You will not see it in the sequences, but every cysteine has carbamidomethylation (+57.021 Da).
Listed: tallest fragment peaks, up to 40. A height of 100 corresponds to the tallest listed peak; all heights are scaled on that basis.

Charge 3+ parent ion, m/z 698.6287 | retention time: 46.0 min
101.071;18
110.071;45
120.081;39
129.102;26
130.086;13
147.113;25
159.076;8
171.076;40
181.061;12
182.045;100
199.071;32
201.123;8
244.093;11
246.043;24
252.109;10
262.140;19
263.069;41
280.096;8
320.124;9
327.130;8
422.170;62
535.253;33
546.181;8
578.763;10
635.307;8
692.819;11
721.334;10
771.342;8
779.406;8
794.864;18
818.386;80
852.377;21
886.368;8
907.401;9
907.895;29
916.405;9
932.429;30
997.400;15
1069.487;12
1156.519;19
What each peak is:
ion	m/z
Imm-Q	101.071
Imm-H	110.071
Imm-F	120.081
y1-H2O	129.102
y1-NH3	130.086
y1	147.113
b2-CH4SO	199.071
internal IS	201.123
internal QD	244.093
internal HN	252.109
y2	262.140
b2	263.069
internal DGF	320.124
b3-CH4SO	327.130
y3	422.170
y4	535.253
y9++	578.763
y10++	635.307
y11++	692.819
y5	721.334
y13++	794.864
y6	818.386
y14++	852.377
y15-H2O++	907.401
y15-NH3++	907.895
y15++	916.405
y7	932.429
y8	1069.487
y9	1156.519
Peptide: DM[Oxidation]QDGFDISHNPWICDK [almost certain, 99%]
Formula: C89H128N24O31S2 | Intensity explained: 74% | Bond coverage: 14 of 16 | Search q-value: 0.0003 | Source protein: Leucine-rich HEV glycoprotein (Lrg1, Q91XL1) | Precursor neutral mass: 2092.864 Da | Residues whose order the peaks leave open: D1-M2, G5-F6

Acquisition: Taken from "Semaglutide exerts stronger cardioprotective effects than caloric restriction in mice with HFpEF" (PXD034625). This one is from Mus musculus. Proteins from plasma digested with trypsin, peptides fractionated offline (Dionex Ultimate 3000), separated by Easy-nLC 1200 and measured on Orbitrap Exploris 480 or Q Exactive HF; DDA library runs, DIA for samples. Conditions of this sample: material: blood plasma. The proteins were cleaved with trypsin. The spectra were recorded with HCD fragmentation.